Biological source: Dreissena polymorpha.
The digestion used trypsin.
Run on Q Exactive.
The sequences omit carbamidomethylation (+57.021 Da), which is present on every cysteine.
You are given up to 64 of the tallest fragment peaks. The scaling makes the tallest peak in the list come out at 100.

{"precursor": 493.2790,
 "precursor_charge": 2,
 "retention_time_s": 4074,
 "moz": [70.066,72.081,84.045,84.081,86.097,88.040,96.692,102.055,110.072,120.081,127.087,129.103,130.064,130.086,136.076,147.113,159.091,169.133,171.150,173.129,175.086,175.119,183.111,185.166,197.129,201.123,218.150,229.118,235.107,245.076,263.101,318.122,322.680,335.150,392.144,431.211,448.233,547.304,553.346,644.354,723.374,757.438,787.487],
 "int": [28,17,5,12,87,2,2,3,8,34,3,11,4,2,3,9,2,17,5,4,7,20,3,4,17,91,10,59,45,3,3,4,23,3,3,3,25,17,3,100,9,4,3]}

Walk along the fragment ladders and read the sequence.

Precursor m/z = 493.2790, charge = 2+, neutral mass = 984.543 Da.

From the C-terminus, the y series, with water plus one proton (19.018) as its origin:
y1 175.119: +156.101 = R
y2 335.150: +160.031 = C(+57.02)
y3 448.233: +113.083 = L/I
y4 547.304: +99.071 = V
y5 644.354: +97.050 = P
y6 757.438: +113.084 = L/I
Spacing between the final y ion and MH+: 228.11 = a gap (could be D + L/I, or E + V, or M + P, in either order)

The steps fix (228.11 Da)LPVLCR, where a mass stands for residues that they leave open. Any L could be I.

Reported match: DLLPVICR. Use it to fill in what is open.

228.11: DL, 228.111 by calculation
Total: 984.543 Da calculated, 984.543 Da from the precursor.

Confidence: 0.99
Peak labels:
y1 175.119
y2 335.150
y3 448.233
y4 547.304
y5 644.354
y5++ 322.680
y6 757.438
b2 229.118
y2-NH3 318.122
y3-NH3 431.211
a1 88.040
a2 201.123
internal PV-CO 169.133
internal PV 197.129
imm(P) 70.066
imm(V) 72.081
imm(L/I) 86.097